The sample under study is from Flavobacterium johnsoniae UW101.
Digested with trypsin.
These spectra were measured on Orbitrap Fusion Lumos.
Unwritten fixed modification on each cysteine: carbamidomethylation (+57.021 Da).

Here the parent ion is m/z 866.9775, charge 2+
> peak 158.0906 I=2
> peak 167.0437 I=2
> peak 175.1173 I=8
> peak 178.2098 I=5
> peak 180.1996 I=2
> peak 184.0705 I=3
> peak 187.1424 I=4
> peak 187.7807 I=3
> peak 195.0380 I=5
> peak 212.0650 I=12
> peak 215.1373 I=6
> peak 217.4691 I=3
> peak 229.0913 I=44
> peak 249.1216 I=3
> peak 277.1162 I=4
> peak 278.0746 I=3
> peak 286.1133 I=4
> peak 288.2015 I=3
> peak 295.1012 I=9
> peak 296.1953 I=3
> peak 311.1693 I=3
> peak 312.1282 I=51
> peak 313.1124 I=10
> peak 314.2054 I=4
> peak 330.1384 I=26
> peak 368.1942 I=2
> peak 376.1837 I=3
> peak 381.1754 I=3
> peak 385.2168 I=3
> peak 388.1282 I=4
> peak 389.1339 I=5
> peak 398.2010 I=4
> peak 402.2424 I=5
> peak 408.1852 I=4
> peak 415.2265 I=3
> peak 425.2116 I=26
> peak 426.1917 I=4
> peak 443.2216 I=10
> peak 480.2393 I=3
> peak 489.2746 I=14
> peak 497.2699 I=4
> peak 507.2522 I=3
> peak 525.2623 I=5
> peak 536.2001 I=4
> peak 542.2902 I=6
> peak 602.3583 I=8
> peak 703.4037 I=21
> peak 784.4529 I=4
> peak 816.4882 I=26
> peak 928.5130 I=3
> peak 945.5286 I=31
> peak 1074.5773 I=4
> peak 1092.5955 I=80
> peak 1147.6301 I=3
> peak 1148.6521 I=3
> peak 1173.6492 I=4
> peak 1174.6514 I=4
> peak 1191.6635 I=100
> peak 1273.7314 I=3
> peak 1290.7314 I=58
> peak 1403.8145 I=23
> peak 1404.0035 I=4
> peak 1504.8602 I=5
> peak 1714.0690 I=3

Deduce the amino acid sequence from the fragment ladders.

The 2+ precursor ion, m/z 866.9775, has neutral mass 1731.940 Da.

Starting from water plus a proton (19.018), the y series reads from the C-terminus:
y1 175.1173: +156.0995 = R
y2 288.2015: +113.0842 = L/I
y3 402.2424: +114.0409 = N
y4 489.2746: +87.0322 = S
y5 602.3583: +113.0837 = L/I
y6 703.4037: +101.0454 = T
y7 816.4882: +113.0845 = L/I
y8 945.5286: +129.0404 = E
y9 1092.5955: +147.0669 = F
y10 1191.6635: +99.0680 = V
y11 1290.7314: +99.0679 = V
y12 1403.8145: +113.0831 = L/I
y13 1504.8602: +101.0457 = T
From the last y ion to the whole peptide (MH+): 228.09 = tentatively M + P, or N + N, order unknown

b ions, from the N-terminus, starting at a proton (1.007):
b2 229.0913: +228.0840 = tentatively M + P, or N + N, order unknown
b3 330.1384: +101.0471 = T
b4 443.2216: +113.0832 = L/I
b5 542.2902: +99.0686 = V

Together the steps give <228.0840>TLVVFELTLSNLR, with each open stretch written as its mass. Mass does not tell L from I, so L stands for either.

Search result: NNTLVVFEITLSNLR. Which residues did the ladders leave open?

NN weighs 228.086, for the gap of 228.0840.
The peptide's calculated mass is 1731.952 Da.

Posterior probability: 0.99
Ions assigned: 175.1173 is y1 | 288.2015 is y2 | 402.2424 is y3 | 489.2746 is y4 | 602.3583 is y5 | 703.4037 is y6 | 816.4882 is y7 | 945.5286 is y8 | 1092.5955 is y9 | 1191.6635 is y10 | 1290.7314 is y11 | 1403.8145 is y12 | 1504.8602 is y13 | 229.0913 is b2 | 330.1384 is b3 | 443.2216 is b4 | 542.2902 is b5 | 158.0906 is y1-NH3 | 385.2168 is y3-NH3 | 1074.5773 is y9-H2O | 1173.6492 is y10-H2O | 212.0650 is b2-NH3 | 312.1282 is b3-H2O | 313.1124 is b3-NH3 | 425.2116 is b4-H2O | 426.1917 is b4-NH3 | 525.2623 is b5-NH3 | 415.2265 is a4 | 187.1424 is int TL-CO | 215.1373 is int TL | 249.1216 is int FE-CO | 277.1162 is int FE | 296.1953 is int TLV-H2O | 314.2054 is int TLV | 376.1837 is int VFE | 1174.6514 is y10-H2O isotope